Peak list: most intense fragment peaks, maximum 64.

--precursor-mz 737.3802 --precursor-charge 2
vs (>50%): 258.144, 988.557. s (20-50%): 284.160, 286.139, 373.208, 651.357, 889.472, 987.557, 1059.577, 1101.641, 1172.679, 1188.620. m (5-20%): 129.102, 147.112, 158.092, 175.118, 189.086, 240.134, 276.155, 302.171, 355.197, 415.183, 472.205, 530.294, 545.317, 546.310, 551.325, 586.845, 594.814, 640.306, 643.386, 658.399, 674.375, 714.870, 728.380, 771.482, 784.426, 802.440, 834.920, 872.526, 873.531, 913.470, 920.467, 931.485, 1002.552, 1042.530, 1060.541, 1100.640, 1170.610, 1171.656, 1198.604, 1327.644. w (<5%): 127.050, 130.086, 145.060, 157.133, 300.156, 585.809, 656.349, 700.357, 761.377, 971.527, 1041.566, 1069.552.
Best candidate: D(+57.02)LEGLSQRLEEK
Confidence: low
Other candidates: (+57.02)-DLEGLSQRLEEK, very low
Annotated peaks (best match): y(1)-H2O 129.102; y(1)-NH3 130.086; a(1) 145.060; y(1) 147.112; a(2) 258.144; y(2) 276.155; b(2) 286.139; LEG internal 300.156; b(3) 415.183; b(4) 472.205; y(9)^2+ 530.294; y(10)-H2O^2+ 585.809; y(10)^2+ 594.814; y(11)^2+ 651.357; y(5) 674.375; p-H2O^2+ 728.380; y(6)-H2O 784.426; y(6) 802.440; y(7) 889.472; y(8) 1002.552; y(9)-H2O 1041.566; y(9) 1059.577; b(9) 1069.552; y(10)-H2O 1170.610; y(10) 1188.620; b(10) 1198.604; b(11) 1327.644

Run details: Material from Mus musculus was analysed. Conditions of this sample: material: keratinocytes; genotype: Cre-inducible TurboID-MAP3K1 transgenic. The enzyme used for digestion was trypsin. MS/MS on Orbitrap Eclipse, fragmentation by HCD.